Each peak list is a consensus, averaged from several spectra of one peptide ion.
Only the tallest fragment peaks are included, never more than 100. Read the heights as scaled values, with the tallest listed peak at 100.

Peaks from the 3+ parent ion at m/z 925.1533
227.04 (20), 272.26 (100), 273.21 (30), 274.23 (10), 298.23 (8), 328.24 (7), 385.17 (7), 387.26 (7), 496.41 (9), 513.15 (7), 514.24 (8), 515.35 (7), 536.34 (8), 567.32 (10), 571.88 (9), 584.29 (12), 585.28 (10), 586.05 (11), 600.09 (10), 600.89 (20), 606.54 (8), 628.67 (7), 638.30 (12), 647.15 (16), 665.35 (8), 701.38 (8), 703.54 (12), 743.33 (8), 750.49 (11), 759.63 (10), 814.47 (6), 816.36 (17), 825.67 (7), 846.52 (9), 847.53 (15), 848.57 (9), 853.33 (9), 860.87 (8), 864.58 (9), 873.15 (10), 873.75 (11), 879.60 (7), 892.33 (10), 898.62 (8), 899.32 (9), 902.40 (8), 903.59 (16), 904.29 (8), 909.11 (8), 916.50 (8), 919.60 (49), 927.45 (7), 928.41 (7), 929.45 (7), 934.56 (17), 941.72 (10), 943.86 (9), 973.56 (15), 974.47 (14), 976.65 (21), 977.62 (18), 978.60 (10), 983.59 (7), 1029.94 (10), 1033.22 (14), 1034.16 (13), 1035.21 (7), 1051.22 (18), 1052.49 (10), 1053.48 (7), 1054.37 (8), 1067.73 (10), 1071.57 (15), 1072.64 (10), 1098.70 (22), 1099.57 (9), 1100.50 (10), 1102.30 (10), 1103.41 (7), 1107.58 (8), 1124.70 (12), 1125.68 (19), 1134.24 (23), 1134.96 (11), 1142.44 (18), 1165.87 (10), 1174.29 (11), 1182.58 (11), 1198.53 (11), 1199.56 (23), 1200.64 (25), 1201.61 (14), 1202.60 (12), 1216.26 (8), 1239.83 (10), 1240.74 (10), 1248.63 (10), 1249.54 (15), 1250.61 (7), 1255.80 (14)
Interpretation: QAQVVM[Oxidation]HDQAPALIIAHSTVFEPVR 98%
Modified residues: oxidation on M6
Elemental formula: C123H197N35O36S
Bonds covered: 10 of 24
From protein: Dipeptide-binding protein (dppA, P23847)
Location: 489-513
Protein's organism: Escherichia coli
Residues whose order the peaks leave open: Q1-Q3, V5-M6, H7-A10, P11-L13, T19-R25
Fragment ions:
y7	847.53
y8	934.56
y9	1071.57
y9++	536.34
y10	1142.44
y11	1255.80
y11++	628.67
y15++	825.67
y19++	1051.22
y19+++	701.38
y21++	1174.29
b3	328.24
b13++	703.54
b12++ or y5	647.15
prec-H2O+++	919.60
y7 isotope	848.57
y9 isotope	1072.64

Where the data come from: Origin (species): Escherichia coli. Fragmentation = HCD. Fragments were measured at unit resolution, so match them within 0.5 m/z.